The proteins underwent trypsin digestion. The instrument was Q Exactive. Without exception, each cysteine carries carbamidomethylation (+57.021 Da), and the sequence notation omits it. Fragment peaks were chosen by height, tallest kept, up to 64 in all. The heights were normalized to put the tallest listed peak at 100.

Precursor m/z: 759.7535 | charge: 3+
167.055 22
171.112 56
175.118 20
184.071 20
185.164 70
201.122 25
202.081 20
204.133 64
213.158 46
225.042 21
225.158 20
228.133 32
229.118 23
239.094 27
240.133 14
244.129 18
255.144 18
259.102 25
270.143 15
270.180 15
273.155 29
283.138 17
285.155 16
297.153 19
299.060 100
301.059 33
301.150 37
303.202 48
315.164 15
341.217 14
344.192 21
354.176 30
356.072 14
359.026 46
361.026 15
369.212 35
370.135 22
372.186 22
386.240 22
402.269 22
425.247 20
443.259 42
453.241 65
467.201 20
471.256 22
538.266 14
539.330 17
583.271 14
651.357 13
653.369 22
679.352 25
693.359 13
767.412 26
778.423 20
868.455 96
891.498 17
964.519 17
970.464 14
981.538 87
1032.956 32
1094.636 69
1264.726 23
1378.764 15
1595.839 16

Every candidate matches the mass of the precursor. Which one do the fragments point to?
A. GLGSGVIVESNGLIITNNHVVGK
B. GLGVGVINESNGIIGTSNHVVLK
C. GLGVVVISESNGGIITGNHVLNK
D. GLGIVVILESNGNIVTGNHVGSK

A
Per candidate, the matched b and y ions number 16 for A, 2 for B, 2 for C and 3 for D.

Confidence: 99%
Explained peaks: {"b2": 171.11, "internal SN-H2O": 184.07, "internal VI-CO": 185.16, "internal VE-CO": 201.12, "internal SN": 202.08, "y2": 204.13, "internal VI": 213.16, "b3": 228.13, "internal VE": 229.12, "internal SGV": 244.13, "internal SNG": 259.10, "internal GVI": 270.18, "internal NGL": 285.16, "b4-H2O": 297.15, "internal GSGV": 301.15, "y3": 303.20, "b4": 315.16, "a5": 344.19, "b5-H2O": 354.18, "b5": 372.19, "y4": 402.27, "a6": 443.26, "b6-H2O": 453.24, "internal TNNH": 467.20, "b6": 471.26, "y5": 539.33, "y6": 653.37, "y7": 767.41, "y8": 868.46, "y9-NH3": 964.52, "y9": 981.54, "y10": 1094.64, "y12": 1264.73, "y13": 1378.76}